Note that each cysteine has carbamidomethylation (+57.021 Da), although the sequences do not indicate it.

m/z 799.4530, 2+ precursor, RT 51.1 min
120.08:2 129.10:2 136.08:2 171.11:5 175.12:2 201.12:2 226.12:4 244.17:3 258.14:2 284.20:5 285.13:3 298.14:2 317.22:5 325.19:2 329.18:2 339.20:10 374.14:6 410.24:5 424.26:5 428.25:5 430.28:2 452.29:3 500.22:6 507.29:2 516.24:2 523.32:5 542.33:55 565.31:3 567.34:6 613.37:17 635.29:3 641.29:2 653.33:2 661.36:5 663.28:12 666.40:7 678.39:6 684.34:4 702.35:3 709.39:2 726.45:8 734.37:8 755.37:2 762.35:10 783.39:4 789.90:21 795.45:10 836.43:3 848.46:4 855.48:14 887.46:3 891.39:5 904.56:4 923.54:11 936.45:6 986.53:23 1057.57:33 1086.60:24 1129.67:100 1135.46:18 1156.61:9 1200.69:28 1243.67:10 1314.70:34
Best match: VALASVAMELAPQLGK (0.99)
Modifications: none; Monoisotopic mass: 1596.8909 Da; Precursor error: +0.3 ppm; Matched intensity: 37%; Bonds covered: 10 of 15; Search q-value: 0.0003
Peak identities:
129.10 y1-H2O+
171.11 b2+
258.14 ASV internal
284.20 b3+
317.22 y3+
329.18 ASVA internal
339.20 PQL internal
410.24 LAPQ internal
424.26 b5-H2O+
428.25 y8++
523.32 b6-H2O+
542.33 y5+
613.37 y6+
726.45 y7+
986.53 y9+
1057.57 y10+
1243.67 y12+
1314.70 y13+

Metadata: Material from Polytomella sp. SAG 198.80 was analysed. Conditions of this sample: strain: SAG 198.80; material: cells; medium: HBP medium with butyrate (1 gC/L); time: exponential growth phase. Proteolytic enzyme: trypsin. Mass spectrometer: Q Exactive HF.